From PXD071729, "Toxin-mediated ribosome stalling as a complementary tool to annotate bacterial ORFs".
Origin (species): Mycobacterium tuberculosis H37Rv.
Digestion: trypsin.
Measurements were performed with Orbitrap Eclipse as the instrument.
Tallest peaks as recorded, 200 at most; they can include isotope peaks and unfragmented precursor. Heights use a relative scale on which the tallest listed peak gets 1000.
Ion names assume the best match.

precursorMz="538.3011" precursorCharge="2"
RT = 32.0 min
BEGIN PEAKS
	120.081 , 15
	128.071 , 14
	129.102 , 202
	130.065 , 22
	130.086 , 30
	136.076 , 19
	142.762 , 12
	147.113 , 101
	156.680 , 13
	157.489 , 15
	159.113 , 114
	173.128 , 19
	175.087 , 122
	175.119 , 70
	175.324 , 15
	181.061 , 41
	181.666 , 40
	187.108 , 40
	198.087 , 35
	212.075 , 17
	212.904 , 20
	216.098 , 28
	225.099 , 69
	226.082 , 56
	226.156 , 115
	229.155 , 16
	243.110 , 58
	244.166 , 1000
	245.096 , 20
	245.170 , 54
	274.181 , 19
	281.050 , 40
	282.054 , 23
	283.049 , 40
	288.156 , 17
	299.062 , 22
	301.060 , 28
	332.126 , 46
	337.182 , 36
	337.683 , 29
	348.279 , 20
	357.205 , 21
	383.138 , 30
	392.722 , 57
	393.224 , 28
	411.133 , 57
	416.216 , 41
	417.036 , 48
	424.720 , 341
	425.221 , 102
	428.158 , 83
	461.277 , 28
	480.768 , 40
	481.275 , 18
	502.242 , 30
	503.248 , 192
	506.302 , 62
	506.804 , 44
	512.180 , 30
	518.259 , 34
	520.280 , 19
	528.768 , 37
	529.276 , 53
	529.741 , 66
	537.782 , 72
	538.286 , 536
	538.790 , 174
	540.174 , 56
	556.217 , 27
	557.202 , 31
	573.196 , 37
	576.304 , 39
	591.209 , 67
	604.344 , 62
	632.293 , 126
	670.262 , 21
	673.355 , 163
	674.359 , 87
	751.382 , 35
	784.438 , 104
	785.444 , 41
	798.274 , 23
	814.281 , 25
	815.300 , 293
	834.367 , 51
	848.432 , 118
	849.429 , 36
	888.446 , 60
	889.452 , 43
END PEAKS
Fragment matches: 175.119 y1, 604.344 y6, 751.382 y7, 848.432 y8, 424.720 y8(2+), 784.438 y8-CH4SO, 392.722 y8-CH4SO(2+), 506.302 prec-CH4SO(2+), 393.224 y8-CH4SO(2+)+i, 425.221 y8(2+)+i, 506.804 prec-CH4SO(2+)+i, 785.444 y8-CH4SO+i, 849.429 y8+i
Likeliest peptide: KVPM(+15.99)SATLGR (0.90)
Mods: oxidation on M4
Calculated monoisotopic mass: 1074.5856 Da
Mass error: +1.9 ppm
Explained intensity: 17%
Cleavages seen: 4 of 9
Protein: Iron-dependent extradiol dioxygenase (hsaC, P9WNW7)
Likely interfering peptide: SVTNPDGSGIK [z=2] - 147.113 y1, 187.108 b2, 288.156 b3, 461.277 y5, 576.304 y6, 673.355 y7, 888.446 y9